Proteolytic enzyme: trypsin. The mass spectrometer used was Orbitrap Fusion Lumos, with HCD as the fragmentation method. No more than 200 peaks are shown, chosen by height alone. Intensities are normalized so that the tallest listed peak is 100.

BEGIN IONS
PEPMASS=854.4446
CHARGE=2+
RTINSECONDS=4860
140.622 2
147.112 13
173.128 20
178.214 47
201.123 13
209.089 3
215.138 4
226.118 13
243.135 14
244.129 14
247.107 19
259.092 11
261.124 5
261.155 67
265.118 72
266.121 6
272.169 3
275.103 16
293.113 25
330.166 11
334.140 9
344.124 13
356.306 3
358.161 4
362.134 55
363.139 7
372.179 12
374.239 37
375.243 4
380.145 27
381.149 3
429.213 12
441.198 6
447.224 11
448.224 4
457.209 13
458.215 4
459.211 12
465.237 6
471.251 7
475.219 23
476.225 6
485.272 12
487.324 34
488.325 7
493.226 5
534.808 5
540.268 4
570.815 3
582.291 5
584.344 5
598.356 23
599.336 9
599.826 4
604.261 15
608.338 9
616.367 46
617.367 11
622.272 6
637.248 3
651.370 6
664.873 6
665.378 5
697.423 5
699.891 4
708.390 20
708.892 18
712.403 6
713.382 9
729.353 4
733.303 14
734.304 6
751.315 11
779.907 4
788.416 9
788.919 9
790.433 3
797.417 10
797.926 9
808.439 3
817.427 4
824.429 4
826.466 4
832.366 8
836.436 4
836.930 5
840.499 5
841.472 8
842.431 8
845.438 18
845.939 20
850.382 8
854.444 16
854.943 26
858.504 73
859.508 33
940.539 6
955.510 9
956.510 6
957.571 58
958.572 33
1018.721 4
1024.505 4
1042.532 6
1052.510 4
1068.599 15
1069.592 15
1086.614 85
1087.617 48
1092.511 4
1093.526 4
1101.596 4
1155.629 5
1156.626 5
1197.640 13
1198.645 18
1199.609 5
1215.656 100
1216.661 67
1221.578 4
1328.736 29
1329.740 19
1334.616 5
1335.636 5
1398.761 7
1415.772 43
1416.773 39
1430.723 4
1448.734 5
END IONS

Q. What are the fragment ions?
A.
y1: 147.112
int SL-CO: 173.128
int SL: 201.123
int LE-CO: 215.138
int LE: 243.135
y2-NH3: 244.129
int EE: 259.092
y2: 261.155
a2: 265.118
a2 13C: 266.121
b2-H2O: 275.103
b2: 293.113
int SLE: 330.166
int EEV: 358.161
b3-H2O: 362.134
b3-H2O 13C: 363.139
y3: 374.239
y3 13C: 375.243
b3: 380.145
b3 13C: 381.149
int SLEE: 459.211
a4: 465.237
b4-H2O: 475.219
b4-H2O 13C: 476.225
int K[+114.0429]EL: 485.272
y4: 487.324
y4 13C: 488.325
b4: 493.226
y8-H2O++: 534.808
int VK[+114.0429]EL: 584.344
y5-H2O: 598.356
y5-NH3: 599.336
b5-H2O: 604.261
y5: 616.367
y5 13C: 617.367
b5: 622.272
y10++: 664.873
y10++ 13C: 665.378
y11++: 708.390
y11++ 13C: 708.892
b6-H2O: 733.303
b6-H2O 13C: 734.304
b6: 751.315
b7-H2O: 832.366
y6-H2O: 840.499
y6-NH3: 841.472
p-H2O++: 845.438
p-H2O++ 13C: 845.939
b7: 850.382
p++: 854.444
p++ 13C: 854.943
y6: 858.504
y6 13C: 859.508
y7-NH3: 940.539
y7: 957.571
y7 13C: 958.572
y8-H2O: 1068.599
y8: 1086.614
y8 13C: 1087.617
b8: 1092.511
y9-H2O: 1197.640
y9-H2O 13C: 1198.645
y9: 1215.656
y9 13C: 1216.661
y10: 1328.736
y10 13C: 1329.740
y11: 1415.772
y11 13C: 1416.773

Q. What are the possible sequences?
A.
1. EYSLEEVK[+114.0429]ELLNK 0.99